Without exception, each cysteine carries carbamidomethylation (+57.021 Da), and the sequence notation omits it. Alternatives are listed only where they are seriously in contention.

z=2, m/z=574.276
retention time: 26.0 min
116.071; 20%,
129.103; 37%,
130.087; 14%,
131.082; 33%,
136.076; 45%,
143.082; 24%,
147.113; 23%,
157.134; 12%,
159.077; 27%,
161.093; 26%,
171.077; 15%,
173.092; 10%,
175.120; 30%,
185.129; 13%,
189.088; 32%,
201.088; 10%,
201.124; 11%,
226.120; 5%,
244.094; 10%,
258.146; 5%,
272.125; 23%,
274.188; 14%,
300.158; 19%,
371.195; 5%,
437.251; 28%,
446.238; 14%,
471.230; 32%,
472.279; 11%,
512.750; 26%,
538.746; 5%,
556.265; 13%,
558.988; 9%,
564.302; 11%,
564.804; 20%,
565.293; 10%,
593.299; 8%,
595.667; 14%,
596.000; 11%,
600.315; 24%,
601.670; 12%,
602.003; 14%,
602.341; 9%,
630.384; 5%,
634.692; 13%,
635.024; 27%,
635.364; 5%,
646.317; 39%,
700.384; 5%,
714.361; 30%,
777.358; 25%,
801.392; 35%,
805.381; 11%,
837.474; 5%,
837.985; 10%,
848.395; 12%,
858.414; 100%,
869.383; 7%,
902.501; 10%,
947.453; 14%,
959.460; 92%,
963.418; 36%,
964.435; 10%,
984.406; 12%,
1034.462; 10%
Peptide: STTGSNYYVR
Confidence in the match: almost certain, 99%
PTMs: none; Chemical formula: C49H74N14O18; Backbone bonds with an ion: 8 of 9; Organism: Homo sapiens; Measured neutral mass: 1146.537 Da
Annotation: int TG-28 at 131.082, imm Y at 136.076, int TG at 159.077, a2 at 161.093, b2-18 at 171.077, y1 at 175.120, b2 at 189.088, b3-18 at 272.125, y2 at 274.188, y3 at 437.251, y8-18^2+ at 471.230, y4 at 600.315, y5 at 714.361, y6 at 801.392, y7 at 858.414, y8 at 959.460

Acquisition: organism=Homo sapiens. Method used for fragmentation: HCD.